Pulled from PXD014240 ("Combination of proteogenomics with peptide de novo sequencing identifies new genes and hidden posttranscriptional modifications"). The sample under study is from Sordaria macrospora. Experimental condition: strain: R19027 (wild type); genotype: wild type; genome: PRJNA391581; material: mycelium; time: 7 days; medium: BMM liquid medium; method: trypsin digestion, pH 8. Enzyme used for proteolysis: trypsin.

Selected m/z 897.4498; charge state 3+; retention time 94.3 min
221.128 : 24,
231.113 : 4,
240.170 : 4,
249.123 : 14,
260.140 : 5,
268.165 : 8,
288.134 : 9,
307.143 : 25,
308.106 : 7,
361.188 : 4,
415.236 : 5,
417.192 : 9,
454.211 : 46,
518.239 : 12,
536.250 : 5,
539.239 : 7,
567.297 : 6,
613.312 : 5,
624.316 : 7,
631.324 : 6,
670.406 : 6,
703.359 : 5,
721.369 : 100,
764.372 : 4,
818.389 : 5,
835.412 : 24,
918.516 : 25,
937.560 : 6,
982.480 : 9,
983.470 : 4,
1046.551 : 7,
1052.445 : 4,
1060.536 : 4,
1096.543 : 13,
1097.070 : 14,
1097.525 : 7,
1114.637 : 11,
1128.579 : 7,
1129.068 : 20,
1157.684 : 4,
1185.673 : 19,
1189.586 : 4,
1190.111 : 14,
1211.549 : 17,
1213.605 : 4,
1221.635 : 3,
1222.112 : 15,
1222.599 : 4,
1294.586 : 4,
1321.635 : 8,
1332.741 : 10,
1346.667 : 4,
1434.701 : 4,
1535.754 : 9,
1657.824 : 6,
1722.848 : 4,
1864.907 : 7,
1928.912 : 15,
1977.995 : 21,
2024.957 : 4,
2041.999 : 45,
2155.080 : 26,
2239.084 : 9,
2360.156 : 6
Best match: FTWTILRPVAFM(+15.99)DNFNPGIFC(+57.02)K
Confidence in the match: 99%
Lower-ranked matches: none
Chemical formula: C127H184N30O31S2; Calculated mass: 2689.3185 Da; Error: +3.4 ppm; Explained intensity: 73%; Cleavages seen: 16 of 21; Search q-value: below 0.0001; Protein: NmrA-like domain-containing protein (SMACR_05656, A0A8S8ZG92); Protein positions: 159-180; Order not fixed by the main ion series: F1-T2, W3-T4, P8-V9, D13-N14, C21-K22
Ions assigned:
221.128 : 24 a2,
231.113 : 4 b2-H2O,
240.170 : 4 none,
249.123 : 14 b2,
260.140 : 5 internal-TW-CO,
268.165 : 8 internal-PVA,
288.134 : 9 internal-TW,
307.143 : 25 y2,
308.106 : 7 internal-FC(+57.02),
361.188 : 4 y6++,
415.236 : 5 internal-PVAF,
417.192 : 9 b3-H2O,
454.211 : 46 y3,
518.239 : 12 b4-H2O,
536.250 : 5 b4,
539.239 : 7 none,
567.297 : 6 y4,
613.312 : 5 none,
624.316 : 7 y5,
631.324 : 6 b5-H2O,
670.406 : 6 none,
703.359 : 5 none,
721.369 : 100 y6,
764.372 : 4 none,
818.389 : 5 y7-NH3,
835.412 : 24 y7,
918.516 : 25 b7,
937.560 : 6 none,
982.480 : 9 y8,
983.470 : 4 none,
1046.551 : 7 none,
1052.445 : 4 none,
1060.536 : 4 none,
1096.543 : 13 none,
1097.070 : 14 none,
1097.525 : 7 none,
1114.637 : 11 b9,
1128.579 : 7 none,
1129.068 : 20 none,
1157.684 : 4 a10,
1185.673 : 19 b10,
1189.586 : 4 none,
1190.111 : 14 none,
1211.549 : 17 y10,
1213.605 : 4 none,
1221.635 : 3 none,
1222.112 : 15 none,
1222.599 : 4 none,
1294.586 : 4 y11-CH4SO,
1321.635 : 8 none,
1332.741 : 10 b11,
1346.667 : 4 none,
1434.701 : 4 none,
1535.754 : 9 none,
1657.824 : 6 none,
1722.848 : 4 none,
1864.907 : 7 y16-CH4SO,
1928.912 : 15 y16,
1977.995 : 21 y17-CH4SO,
2024.957 : 4 y17-NH3,
2041.999 : 45 y17,
2155.080 : 26 y18,
2239.084 : 9 y19-NH3,
2360.156 : 6 none